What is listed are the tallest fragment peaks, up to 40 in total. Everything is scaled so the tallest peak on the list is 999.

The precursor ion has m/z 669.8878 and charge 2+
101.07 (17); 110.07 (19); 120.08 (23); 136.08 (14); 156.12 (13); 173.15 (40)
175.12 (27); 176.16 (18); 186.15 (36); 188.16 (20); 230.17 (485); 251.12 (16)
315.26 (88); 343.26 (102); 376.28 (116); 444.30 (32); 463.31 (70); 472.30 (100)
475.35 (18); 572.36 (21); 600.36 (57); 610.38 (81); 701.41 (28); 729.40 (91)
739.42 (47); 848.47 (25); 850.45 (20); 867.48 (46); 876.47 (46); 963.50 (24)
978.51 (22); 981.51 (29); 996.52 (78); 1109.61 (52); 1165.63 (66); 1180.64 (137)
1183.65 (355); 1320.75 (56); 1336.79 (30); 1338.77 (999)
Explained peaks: 376.28 -> y_1 +K[+229.1629]; 463.31 -> y_2 +S; 610.38 -> y_3 +F; 739.42 -> y_4 +E; 867.48 -> y_5 +Q; 996.52 -> y_6 +E; 343.26 -> b_1 +[+229.1629]-L; 472.30 -> b_2 +E; 600.36 -> b_3 +Q; 729.40 -> b_4 +E; 876.47 -> b_5 +F; 963.50 -> b_6 +S; 850.45 -> y_5-NH3; 978.51 -> y_6-H2O; 315.26 -> a_1; 444.30 -> a_2; 572.36 -> a_3; 701.41 -> a_4; 848.47 -> a_5; 1338.77 -> prec; 101.07 -> immonium Q; 120.08 -> immonium F; 230.17 -> tag ion
Interpretation: [+229.1629]-LEQEFSK[+229.1629]
Probability: 99%
Alternatives: n/a
PTMs: a TMT 6/10/11-plex tag on the N-terminus and a TMT 6/10/11-plex tag on K7
Elemental formula: C55[13C]8H101N11[15N]2O18
Theoretical neutral mass: 1337.7597 Da
Error: +1.0 ppm
Explained intensity: 73%
Bond coverage: 6 of 6
Protein match: Hypothetical outer membrane protein (H16_A2046, Q0KA25)
Species: Cupriavidus necator
Neutral mass: 1337.761 Da
Stretches of unproven order: none

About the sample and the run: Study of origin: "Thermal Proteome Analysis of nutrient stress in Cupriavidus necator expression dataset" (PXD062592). The sample was taken from Cupriavidus necator H16. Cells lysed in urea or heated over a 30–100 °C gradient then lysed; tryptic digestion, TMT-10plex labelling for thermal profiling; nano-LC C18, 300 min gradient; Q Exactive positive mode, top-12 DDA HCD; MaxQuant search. Sample details: strain: H16; material: cells. Digestion was done with trypsin. The data come from Q Exactive. The software merged each recognised isotope cluster into one peak at charge 1.